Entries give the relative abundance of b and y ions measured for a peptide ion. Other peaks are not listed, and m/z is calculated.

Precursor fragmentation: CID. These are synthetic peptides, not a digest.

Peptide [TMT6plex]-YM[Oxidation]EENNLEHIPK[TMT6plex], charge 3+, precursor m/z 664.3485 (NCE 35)
pk 362.2394 0.029 [y4 2+]
pk 376.2757 0.059 [y1]
pk 473.3285 1.000 [y2]
pk 586.4125 0.088 [y3]
pk 597.3456 0.029 [y8 2+]
pk 703.3164 0.735 [b9 2+]
pk 723.4715 0.044 [y4]
pk 759.8585 0.412 [b10 2+]
pk 798.3541 0.029 [b4]
pk 852.5141 0.029 [y5]
pk 1026.4399 0.029 [b6]
pk 1139.5240 0.029 [b7]
pk 1268.5667 0.147 [b8]

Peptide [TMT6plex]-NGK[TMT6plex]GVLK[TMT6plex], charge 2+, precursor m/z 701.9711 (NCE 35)
pk 344.2131 0.060 [b1]
pk 376.2757 0.120 [y1]
pk 401.2346 0.270 [b2]
pk 457.7948 0.070 [b5 2+]
pk 489.3598 0.060 [y2]
pk 514.3369 0.420 [b6 2+]
pk 530.3682 0.070 [y6 2+]
pk 588.4282 0.940 [y3]
pk 645.4497 1.000 [y4]
pk 758.4925 0.050 [b3]
pk 815.5140 0.030 [b4]
pk 914.5824 0.060 [b5]
pk 1002.7076 0.020 [y5]
pk 1027.6664 0.080 [b6]
pk 1059.7290 0.040 [y6]

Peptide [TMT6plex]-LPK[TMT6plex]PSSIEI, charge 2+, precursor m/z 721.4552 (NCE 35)
pk 343.2543 0.340 [b1]
pk 491.3285 0.050 [b5 2+]
pk 534.8445 0.150 [b6 2+]
pk 550.3317 0.030 [y8 2+]
pk 591.3865 0.290 [b7 2+]
pk 645.3454 0.070 [y6]
pk 655.9078 1.000 [b8 2+]
pk 797.5649 0.100 [b3]
pk 1002.6033 0.010 [y7]
pk 1068.6818 0.010 [b6]
pk 1099.6560 0.780 [y8]
pk 1181.7659 0.010 [b7]

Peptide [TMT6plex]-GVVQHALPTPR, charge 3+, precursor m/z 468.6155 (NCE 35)
pk 175.1190 0.010 [y1]
pk 272.1717 0.020 [y2]
pk 375.7266 0.940 [b5 2+]
pk 386.2601 0.040 [b2]
pk 396.2298 0.120 [y7 2+]
pk 411.2452 1.000 [b6 2+]
pk 470.2722 0.190 [y4]
pk 485.3285 0.080 [b3]
pk 566.8375 0.020 [b9 2+]
pk 583.3562 0.360 [y5]
pk 613.3871 0.480 [b4]
pk 615.3638 0.030 [b10 2+]
pk 654.3933 0.260 [y6]
pk 791.4523 0.040 [y7]

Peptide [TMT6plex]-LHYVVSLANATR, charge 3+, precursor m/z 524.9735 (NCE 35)
pk 175.1190 0.010 [y1]
pk 240.6602 0.030 [b2 2+]
pk 276.1666 0.040 [y2]
pk 322.1919 0.350 [b3 2+]
pk 323.1876 0.160 [y6 2+]
pk 343.2543 0.010 [b1]
pk 347.2037 0.040 [y3]
pk 366.7036 0.010 [y7 2+]
pk 371.7261 1.000 [b4 2+]
pk 416.2378 0.060 [y8 2+]
pk 421.2603 0.760 [b5 2+]
pk 461.2467 0.280 [y4]
pk 464.7763 0.240 [b6 2+]
pk 465.7720 0.190 [y9 2+]
pk 480.3132 0.270 [b2]
pk 532.2838 0.510 [y5]
pk 547.3036 0.020 [y10 2+]
pk 556.8369 0.140 [b8 2+]
pk 613.8584 0.030 [b9 2+]
pk 643.3765 0.160 [b3]
pk 645.3679 0.220 [y6]
pk 649.3770 0.100 [b10 2+]
pk 699.9008 0.040 [b11 2+]
pk 732.3999 0.520 [y7]
pk 742.4449 0.140 [b4]
pk 831.4683 0.420 [y8]
pk 841.5134 0.050 [b5]
pk 928.5453 0.010 [b6]
pk 930.5367 0.040 [y9]

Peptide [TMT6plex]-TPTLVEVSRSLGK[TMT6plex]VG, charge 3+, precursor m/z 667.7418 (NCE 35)
pk 331.2179 0.110 [b1]
pk 473.3058 0.020 [y7 2+]
pk 516.8218 0.020 [y8 2+]
pk 529.3184 0.030 [b3]
pk 532.3656 0.030 [y3]
pk 566.3560 0.350 [y9 2+]
pk 589.3871 0.120 [y4]
pk 606.8611 0.110 [b9 2+]
pk 630.8773 0.120 [y10 2+]
pk 642.4024 0.180 [b4]
pk 650.3771 0.060 [b10 2+]
pk 680.4115 0.030 [y11 2+]
pk 702.4711 0.060 [y5]
pk 706.9192 0.010 [b11 2+]
pk 735.4299 0.020 [b12 2+]
pk 736.9536 0.040 [y12 2+]
pk 741.4708 0.080 [b5]
pk 787.4774 0.030 [y13 2+]
pk 789.5032 0.150 [y6]
pk 836.0038 1.000 [y14 2+]
pk 870.5134 0.170 [b6]
pk 914.0588 0.100 [b13 2+]
pk 969.5818 0.030 [b7]
pk 1032.6364 0.010 [y8]
pk 1056.6139 0.020 [b8]

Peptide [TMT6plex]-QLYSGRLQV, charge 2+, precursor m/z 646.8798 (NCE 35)
pk 330.1954 0.167 [y6 2+]
pk 358.2288 0.542 [b1]
pk 359.2289 0.042 [y3]
pk 467.7690 0.542 [b6 2+]
pk 471.3128 0.458 [b2]
pk 515.3300 0.250 [y4]
pk 524.3110 0.125 [b7 2+]
pk 572.3515 0.125 [y5]
pk 588.3403 1.000 [b8 2+]
pk 634.3762 0.417 [b3]
pk 659.3835 0.292 [y6]
pk 721.4082 0.208 [b4]
pk 778.4297 0.125 [b5]
pk 822.4468 0.750 [y7]
pk 934.5308 0.042 [b6]
pk 935.5309 0.917 [y8]

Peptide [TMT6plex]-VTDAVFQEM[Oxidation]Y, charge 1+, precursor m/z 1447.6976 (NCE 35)
pk 430.2863 0.020 [b2]
pk 545.3132 0.540 [b3]
pk 586.2177 0.010 [y4]
pk 616.3503 0.300 [b4]
pk 715.4188 0.700 [b5]
pk 733.2861 0.030 [y5]
pk 862.4872 0.500 [b6]
pk 903.3917 0.020 [y7]
pk 990.5458 0.660 [b7]
pk 1119.4663 0.030 [y9]
pk 1119.5884 1.000 [b8]
pk 1266.6238 0.400 [b9]

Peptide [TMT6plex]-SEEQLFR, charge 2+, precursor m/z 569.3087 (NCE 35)
pk 175.1190 0.190 [y1]
pk 317.2022 0.120 [b1]
pk 322.1874 0.080 [y2]
pk 435.2714 0.060 [y3]
pk 446.2448 0.550 [b2]
pk 563.3300 0.440 [y4]
pk 575.2874 0.350 [b3]
pk 692.3726 0.440 [y5]
pk 703.3460 0.730 [b4]
pk 816.4301 1.000 [b5]
pk 821.4152 0.130 [y6]
pk 963.4985 0.640 [b6]

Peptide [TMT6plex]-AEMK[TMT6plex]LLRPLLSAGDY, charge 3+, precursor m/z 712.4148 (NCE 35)
pk 430.2499 0.200 [b2]
pk 459.7778 0.100 [b4 2+]
pk 516.3198 0.200 [b5 2+]
pk 572.8619 0.200 [b6 2+]
pk 650.9124 0.200 [b7 2+]
pk 755.9808 0.200 [b9 2+]
pk 812.5228 0.500 [b10 2+]
pk 853.4973 0.300 [y13 2+]
pk 856.0389 0.500 [b11 2+]
pk 891.5574 0.500 [b12 2+]
pk 918.0186 0.100 [y14 2+]
pk 920.0682 0.500 [b13 2+]
pk 977.5816 1.000 [b14 2+]
pk 991.5208 0.800 [y9]

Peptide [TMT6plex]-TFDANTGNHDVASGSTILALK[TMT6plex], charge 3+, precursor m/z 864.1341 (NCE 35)
pk 376.2757 0.333 [y1]
pk 444.3100 0.048 [y6 2+]
pk 489.3598 0.333 [y2]
pk 560.3969 0.476 [y3]
pk 593.3132 0.333 [b3]
pk 594.2858 0.286 [b9 2+]
pk 651.7993 1.000 [b10 2+]
pk 673.4810 0.810 [y4]
pk 701.3334 0.810 [b11 2+]
pk 702.4190 0.143 [y12 2+]
pk 736.8520 0.714 [b12 2+]
pk 770.9484 0.428 [y13 2+]
pk 778.3933 0.048 [b5]
pk 780.3680 0.190 [b13 2+]
pk 786.5651 0.286 [y5]
pk 808.8787 0.190 [b14 2+]
pk 852.3948 0.381 [b15 2+]
pk 887.6127 0.190 [y6]
pk 902.9186 0.190 [b16 2+]
pk 936.4624 0.095 [b7]
pk 959.4606 0.381 [b17 2+]
pk 974.6448 0.143 [y7]
pk 999.5445 0.238 [y18 2+]
pk 1016.0027 0.714 [b18 2+]
pk 1031.6663 0.238 [y8]
pk 1050.5054 0.143 [b8]
pk 1051.5212 0.762 [b19 2+]
pk 1108.0632 0.333 [b20 2+]
pk 1118.6982 0.333 [y9]
pk 1189.7354 0.381 [y10]
pk 1288.8037 0.095 [y11]
pk 1403.8307 0.048 [y12]

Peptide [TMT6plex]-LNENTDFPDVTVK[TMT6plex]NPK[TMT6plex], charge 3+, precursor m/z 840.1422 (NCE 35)
pk 343.2543 0.077 [b1]
pk 376.2757 0.192 [y1]
pk 457.2972 0.077 [b2]
pk 473.3285 0.673 [y2]
pk 586.3398 0.154 [b3]
pk 587.3714 0.231 [y3]
pk 679.9240 0.058 [y8 2+]
pk 700.3827 0.077 [b4]
pk 728.4504 0.269 [y9 2+]
pk 859.4981 0.096 [y11 2+]
pk 910.0219 0.077 [y12 2+]
pk 916.4573 1.000 [b6]
pk 944.6293 0.269 [y4]
pk 967.0434 0.500 [y13 2+]
pk 1023.5490 0.289 [b14 2+]
pk 1031.5647 0.058 [y14 2+]
pk 1043.6978 0.096 [y5]
pk 1063.5258 0.385 [b7]
pk 1072.0754 0.077 [b15 2+]
pk 1088.5862 0.308 [y15 2+]
pk 1144.7454 0.231 [y6]
pk 1243.8138 0.038 [y7]
pk 1275.6055 0.539 [b9]
pk 1358.8408 0.019 [y8]
pk 1374.6738 0.058 [b10]
pk 1455.8936 0.077 [y9]
pk 1475.7216 0.038 [b11]
pk 1574.7899 0.038 [b12]

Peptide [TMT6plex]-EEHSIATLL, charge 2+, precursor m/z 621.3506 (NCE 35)
pk 245.1860 0.029 [y2]
pk 356.6768 0.118 [b4 2+]
pk 413.2188 0.177 [b5 2+]
pk 417.2708 0.029 [y4]
pk 448.7374 0.618 [b6 2+]
pk 499.2612 1.000 [b7 2+]
pk 555.8033 0.294 [b8 2+]
pk 625.3143 0.088 [b3]
pk 712.3463 0.088 [b4]
pk 825.4304 0.235 [b5]
pk 896.4675 0.206 [b6]
pk 997.5152 0.029 [b7]